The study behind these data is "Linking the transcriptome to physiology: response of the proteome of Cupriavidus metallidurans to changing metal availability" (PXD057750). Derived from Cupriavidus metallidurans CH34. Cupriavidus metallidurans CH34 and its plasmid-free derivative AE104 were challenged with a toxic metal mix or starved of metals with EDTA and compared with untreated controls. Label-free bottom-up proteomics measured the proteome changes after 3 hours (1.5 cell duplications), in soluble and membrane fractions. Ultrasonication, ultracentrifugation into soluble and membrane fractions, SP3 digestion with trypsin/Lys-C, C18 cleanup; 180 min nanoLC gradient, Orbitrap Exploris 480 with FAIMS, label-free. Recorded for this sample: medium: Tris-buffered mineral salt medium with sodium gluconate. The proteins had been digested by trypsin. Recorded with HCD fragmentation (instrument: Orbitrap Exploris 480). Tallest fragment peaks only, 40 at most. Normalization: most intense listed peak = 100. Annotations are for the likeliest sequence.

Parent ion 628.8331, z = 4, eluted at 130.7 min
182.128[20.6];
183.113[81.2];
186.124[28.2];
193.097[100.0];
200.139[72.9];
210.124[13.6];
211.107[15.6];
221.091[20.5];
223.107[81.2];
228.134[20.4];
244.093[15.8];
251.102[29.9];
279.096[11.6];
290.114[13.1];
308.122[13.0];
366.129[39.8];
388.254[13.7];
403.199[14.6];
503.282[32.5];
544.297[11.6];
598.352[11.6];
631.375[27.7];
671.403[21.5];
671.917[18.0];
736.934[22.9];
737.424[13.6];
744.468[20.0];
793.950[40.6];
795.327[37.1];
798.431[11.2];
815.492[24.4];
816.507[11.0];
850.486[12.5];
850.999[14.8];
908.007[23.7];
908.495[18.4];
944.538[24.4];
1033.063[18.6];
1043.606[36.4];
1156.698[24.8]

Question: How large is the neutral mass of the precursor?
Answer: It is 2511.303 Da, since (m/z − 1.00728) × 4 gives that value.

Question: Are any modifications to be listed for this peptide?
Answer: Reportable modification: yes; carbamidomethylation on K11.

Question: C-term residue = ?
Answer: K (lysine).

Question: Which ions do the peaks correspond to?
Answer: {"388.254": "y_3", "503.282": "y_4", "631.375": "y_5", "744.468": "y_6", "815.492": "y_7", "944.538": "y_8", "1043.606": "y_9", "1156.698": "y_10", "671.403": "y_11++", "736.934": "y_12++", "793.950": "y_13++", "850.486": "y_14++", "908.007": "y_15++", "1033.063": "y_17++", "228.134": "b_2", "210.124": "b_2-H2O", "211.107": "b_2-NH3", "795.327": "b_7-H2O", "200.139": "a_2", "193.097": "internal-GY-CO", "221.091": "internal-GY", "223.107": "internal-YS-CO", "244.093": "internal-DQ", "251.102": "internal-YS", "279.096": "internal-YD", "290.114": "internal-GYS-H2O", "308.122": "internal-GYS", "366.129": "internal-SYD"}

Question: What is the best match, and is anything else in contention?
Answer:
  QVGYSYDINMK[Carbamidomethyl]IVEAIKDQLK, 90%